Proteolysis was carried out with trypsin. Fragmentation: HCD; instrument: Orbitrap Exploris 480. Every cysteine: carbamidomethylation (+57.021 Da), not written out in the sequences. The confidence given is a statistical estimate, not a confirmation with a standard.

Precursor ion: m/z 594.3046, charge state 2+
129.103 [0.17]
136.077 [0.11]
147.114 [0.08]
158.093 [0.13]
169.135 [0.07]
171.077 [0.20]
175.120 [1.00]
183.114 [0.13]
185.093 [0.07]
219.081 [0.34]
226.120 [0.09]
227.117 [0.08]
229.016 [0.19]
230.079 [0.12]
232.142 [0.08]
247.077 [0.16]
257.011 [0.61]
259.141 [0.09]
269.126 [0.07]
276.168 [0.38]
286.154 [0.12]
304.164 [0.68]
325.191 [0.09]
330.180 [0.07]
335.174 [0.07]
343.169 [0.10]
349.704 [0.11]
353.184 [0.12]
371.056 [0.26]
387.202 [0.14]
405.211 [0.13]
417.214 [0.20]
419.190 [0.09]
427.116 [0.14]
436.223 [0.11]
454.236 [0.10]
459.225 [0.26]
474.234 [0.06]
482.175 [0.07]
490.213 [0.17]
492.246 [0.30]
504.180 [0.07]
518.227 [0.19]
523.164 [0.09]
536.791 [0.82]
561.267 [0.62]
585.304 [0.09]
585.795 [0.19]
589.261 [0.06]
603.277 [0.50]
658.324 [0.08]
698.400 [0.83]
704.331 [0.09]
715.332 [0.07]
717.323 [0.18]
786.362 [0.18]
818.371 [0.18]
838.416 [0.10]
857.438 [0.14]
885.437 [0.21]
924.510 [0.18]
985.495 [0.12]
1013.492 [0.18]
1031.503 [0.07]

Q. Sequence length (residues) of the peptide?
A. 10 residues.

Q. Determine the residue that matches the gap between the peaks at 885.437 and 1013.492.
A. The observed gap, 128.055, agrees with the residue mass of glutamine (Q), 128.059.

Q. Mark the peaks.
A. 175.120: y1+ +R, 698.400: y6+, 349.704: y6++, 536.791: y9++ +MSR, 247.077: b2+ +DM, 490.213: b4+ +SR, 715.332: b6+ +PQ, 786.362: b7+ +A, 885.437: b8+ +V, 1013.492: b9+ +Q, 158.093: y1-NH3+, 286.154: y2-NH3+, 924.510: y8-NH3+, 219.081: a2+, 857.438: a8+, 985.495: a9+, 585.304: p-H2O++, 585.795: p-NH3++

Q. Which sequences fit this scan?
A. DMSRPQAVQR (secure, 99%)

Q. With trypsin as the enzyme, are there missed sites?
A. None present.

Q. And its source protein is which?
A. 40S ribosomal protein S26 (RpS26, Q5UAL7), residues 105 to 114.

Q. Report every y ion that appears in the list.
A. y1, y6 and y9.

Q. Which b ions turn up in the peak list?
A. b2, b4, b6, b7, b8 and b9.